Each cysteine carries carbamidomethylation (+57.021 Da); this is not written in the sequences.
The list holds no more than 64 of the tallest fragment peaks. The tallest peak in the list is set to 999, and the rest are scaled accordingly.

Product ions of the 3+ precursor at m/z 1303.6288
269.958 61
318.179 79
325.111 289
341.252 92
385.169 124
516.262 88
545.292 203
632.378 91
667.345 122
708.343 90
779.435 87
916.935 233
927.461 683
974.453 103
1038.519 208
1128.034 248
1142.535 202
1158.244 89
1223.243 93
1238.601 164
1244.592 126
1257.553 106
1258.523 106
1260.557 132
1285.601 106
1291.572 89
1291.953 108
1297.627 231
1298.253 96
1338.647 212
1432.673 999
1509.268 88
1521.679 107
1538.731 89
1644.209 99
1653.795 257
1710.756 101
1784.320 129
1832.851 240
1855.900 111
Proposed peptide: KLVFGSFSGDATQSLNGLHN[Deamidated]GNLKYDSNQHEQLMR selected as M+2 80%; KLVFGSFSGDATQSLN[Deamidated]GLHNGNLKYDSNQHEQLMR selected as M+2 5%
Annotation (first sequence):
ion	m/z
b3	341.252
b6	632.378
b7	779.435
y15++	916.935
y16++	974.453
b10	1038.519
y19++	1128.034
y9	1142.535
y10	1257.553
b13	1338.647
b29-H2O++	1538.731
y15	1832.851

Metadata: Source organism: Arabidopsis thaliana. Peptides were generated by digestion with trypsin.